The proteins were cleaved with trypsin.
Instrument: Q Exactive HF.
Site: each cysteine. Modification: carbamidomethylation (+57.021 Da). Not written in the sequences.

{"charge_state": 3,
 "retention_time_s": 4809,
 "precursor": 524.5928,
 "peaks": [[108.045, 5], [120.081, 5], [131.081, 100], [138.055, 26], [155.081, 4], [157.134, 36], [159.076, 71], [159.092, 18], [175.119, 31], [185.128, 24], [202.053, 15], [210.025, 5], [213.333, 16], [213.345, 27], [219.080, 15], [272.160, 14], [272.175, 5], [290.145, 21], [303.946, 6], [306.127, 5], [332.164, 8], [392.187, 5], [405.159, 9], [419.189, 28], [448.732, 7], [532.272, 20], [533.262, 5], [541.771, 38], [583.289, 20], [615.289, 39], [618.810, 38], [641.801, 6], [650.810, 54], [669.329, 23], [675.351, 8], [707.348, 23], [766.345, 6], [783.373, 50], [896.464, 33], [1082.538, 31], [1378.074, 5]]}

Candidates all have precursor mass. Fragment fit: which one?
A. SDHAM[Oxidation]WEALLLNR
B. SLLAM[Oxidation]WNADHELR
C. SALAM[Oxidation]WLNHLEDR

Answer: C
b and y ion matches: 1 for A, 3 for B and 16 for C.

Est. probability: 0.99
Interpreted peaks: 175.119 y1; 290.145 y2; 419.189 y3; 532.272 y4; 669.329 y5; 783.373 y6; 392.187 y6^2; 896.464 y7; 448.732 y7^2; 1082.538 y8; 541.771 y8^2; 615.289 y9^2; 650.810 y10^2; 707.348 y11^2; 159.076 b2; 272.160 b3; 766.345 y6-NH3; 533.262 y8-NH3^2; 583.289 y9-CH4SO^2; 618.810 y10-CH4SO^2; 641.801 y10-H2O^2; 675.351 y11-CH4SO^2; 131.081 a2; 157.134 int AL-CO; 185.128 int AL; 219.080 int AM[Oxidation]; 332.164 int LAM[Oxidation]; 405.159 int AM[Oxidation]W; 159.092 immonium W